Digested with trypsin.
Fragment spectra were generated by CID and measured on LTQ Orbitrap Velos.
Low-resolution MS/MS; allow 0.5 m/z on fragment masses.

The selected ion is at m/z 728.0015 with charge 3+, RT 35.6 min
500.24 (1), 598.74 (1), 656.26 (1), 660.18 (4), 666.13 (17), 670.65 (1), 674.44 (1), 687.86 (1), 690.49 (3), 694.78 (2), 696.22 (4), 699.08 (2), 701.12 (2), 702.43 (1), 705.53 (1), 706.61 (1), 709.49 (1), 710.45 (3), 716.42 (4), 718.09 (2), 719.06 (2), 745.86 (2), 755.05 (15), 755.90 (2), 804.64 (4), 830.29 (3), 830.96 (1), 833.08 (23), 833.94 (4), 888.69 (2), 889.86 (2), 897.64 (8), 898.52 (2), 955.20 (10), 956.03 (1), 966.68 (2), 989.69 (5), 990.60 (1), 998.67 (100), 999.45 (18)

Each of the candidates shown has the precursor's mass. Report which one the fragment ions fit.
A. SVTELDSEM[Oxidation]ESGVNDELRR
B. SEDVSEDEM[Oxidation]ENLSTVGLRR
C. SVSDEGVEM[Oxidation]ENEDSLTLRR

(C)

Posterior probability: 99%
Fragment ions: 690.49 y(11) 2+, 755.05 y(12) 2+, 804.64 y(13) 2+, 833.08 y(14) 2+, 897.64 y(15) 2+, 955.20 y(16) 2+, 998.67 y(17) 2+, 666.13 y(17) 3+, 745.86 y(12)-H2O 2+, 710.45 b(13)-H2O 2+